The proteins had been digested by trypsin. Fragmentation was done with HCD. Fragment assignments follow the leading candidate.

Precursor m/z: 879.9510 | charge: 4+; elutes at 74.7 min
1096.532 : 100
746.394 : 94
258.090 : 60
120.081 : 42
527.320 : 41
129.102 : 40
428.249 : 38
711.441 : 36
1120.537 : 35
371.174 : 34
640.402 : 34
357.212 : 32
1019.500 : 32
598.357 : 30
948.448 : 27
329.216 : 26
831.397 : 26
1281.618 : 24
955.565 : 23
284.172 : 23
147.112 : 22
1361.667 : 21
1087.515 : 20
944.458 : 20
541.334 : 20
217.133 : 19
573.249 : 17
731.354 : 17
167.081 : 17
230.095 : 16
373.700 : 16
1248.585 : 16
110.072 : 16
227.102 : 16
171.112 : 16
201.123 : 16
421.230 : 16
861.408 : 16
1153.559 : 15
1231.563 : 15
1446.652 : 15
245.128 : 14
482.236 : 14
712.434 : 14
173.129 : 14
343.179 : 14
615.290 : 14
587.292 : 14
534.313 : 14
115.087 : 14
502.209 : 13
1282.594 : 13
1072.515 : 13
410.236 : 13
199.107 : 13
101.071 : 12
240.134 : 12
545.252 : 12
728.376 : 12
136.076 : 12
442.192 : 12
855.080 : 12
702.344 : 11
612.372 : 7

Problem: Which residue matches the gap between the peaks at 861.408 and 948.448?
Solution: A difference of 87.040 is observed; it matches serine (S), residue mass 87.032.

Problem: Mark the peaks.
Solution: 147.11 y1, 284.17 y2, 421.23 y3, 534.31 y4, 746.39 y6, 373.70 y6 2+, 861.41 y7, 948.45 y8, 1019.50 y9, 1120.54 y10, 1248.59 y11, 1361.67 y12, 1096.53 y19 2+, 731.35 y19 3+, 1281.62 y22 2+, 201.12 b2, 357.21 b4, 541.33 b6, 640.40 b7, 711.44 b8, 955.57 b10, 129.10 y1-H2O, 728.38 y6-H2O, 1231.56 y11-NH3, 1087.52 y19-H2O 2+, 240.13 b3-H2O, 173.13 a2, 329.22 a4, 171.11 AV internal, 199.11 PE-CO internal, 217.13 PF-CO internal, 227.10 PE internal, 230.10 PC[+57.0215]-CO internal, 245.13 PF internal, 258.09 PC[+57.0215] internal, 371.17 PC[+57.0215]I internal, 442.19 PESQ internal, 502.21 PFPC[+57.0215] internal, 702.34 PESQFL internal, 101.07 imm. Q, 110.07 imm. H, 120.08 imm. F

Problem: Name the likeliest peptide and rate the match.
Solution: ISGVLAVAPFPC[+57.0215]IPESQFLELQTASDPDLHHK 98%

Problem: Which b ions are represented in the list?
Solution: b2, b4, b6, b7, b8 and b10.

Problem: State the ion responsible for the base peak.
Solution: The peak at m/z 1096.532 is the ion y19 2+, which here means the last 19 residues (PESQFLELQTASDPDLHHK), charge 2+.